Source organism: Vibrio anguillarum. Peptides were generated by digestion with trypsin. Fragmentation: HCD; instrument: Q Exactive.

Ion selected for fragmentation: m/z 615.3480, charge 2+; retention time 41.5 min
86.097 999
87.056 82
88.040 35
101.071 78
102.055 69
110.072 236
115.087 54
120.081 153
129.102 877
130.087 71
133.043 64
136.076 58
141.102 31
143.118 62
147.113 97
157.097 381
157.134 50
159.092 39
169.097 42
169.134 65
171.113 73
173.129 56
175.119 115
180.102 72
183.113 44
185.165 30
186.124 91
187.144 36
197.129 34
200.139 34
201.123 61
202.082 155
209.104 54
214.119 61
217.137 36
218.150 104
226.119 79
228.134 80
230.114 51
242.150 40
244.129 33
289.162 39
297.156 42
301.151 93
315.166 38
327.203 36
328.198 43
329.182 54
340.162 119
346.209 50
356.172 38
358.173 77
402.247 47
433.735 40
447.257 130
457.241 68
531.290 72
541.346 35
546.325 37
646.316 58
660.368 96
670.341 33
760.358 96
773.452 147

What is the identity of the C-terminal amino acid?
K, lysine.

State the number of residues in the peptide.
Number of residues: 11.

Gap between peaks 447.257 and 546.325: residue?
The separation is 99.068, consistent with valine (V) at residue mass 99.068.

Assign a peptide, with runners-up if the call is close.
(carb)-ISNVLNVTQAK, probability 90%

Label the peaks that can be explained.
86.097 → imm. L/I
87.056 → imm. N
101.071 → imm. Q
129.102 → a1
130.087 → y1-NH3
147.113 → y1
157.097 → b1
186.124 → NV-CO internal
200.139 → y2-H2O
201.123 → y2-NH3
202.082 → SN internal
214.119 → NV internal
218.150 → y2
226.119 → b2-H2O
228.134 → LN internal
230.114 → TQ internal
244.129 → b2
297.156 → NVT-H2O internal
301.151 → SNV internal
315.166 → NVT internal
327.203 → NVL internal
328.198 → y3-H2O
329.182 → y3-NH3
340.162 → b3-H2O
346.209 → y3
358.173 → b3
447.257 → y4
457.241 → b4
546.325 → y5
660.368 → y6
773.452 → y7

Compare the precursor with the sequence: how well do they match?
Theoretical m/z 615.3461; mass error +3.2 ppm.

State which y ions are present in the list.
y1, y2, y3, y4, y5, y6 and y7.

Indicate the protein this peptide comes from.
Aminopeptidase N (EAY07_11180, A0AAW4AYD5), residues 505 to 515 (shared; other genes: 4).